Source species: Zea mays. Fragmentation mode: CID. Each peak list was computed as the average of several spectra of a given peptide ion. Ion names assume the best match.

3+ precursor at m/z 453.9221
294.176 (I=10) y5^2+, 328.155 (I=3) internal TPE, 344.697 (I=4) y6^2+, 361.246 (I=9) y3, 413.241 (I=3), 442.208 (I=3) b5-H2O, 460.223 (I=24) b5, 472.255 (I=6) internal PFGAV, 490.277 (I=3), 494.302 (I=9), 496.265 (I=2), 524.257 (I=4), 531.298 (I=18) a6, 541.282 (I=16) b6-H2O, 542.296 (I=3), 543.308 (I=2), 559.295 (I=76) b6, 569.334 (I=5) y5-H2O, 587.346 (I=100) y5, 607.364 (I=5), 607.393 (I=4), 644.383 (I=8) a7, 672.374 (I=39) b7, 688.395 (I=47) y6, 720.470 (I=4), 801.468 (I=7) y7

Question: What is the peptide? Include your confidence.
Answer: SPFGAVITPETLK, probability 99%

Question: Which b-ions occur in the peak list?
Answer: b5, b6 and b7.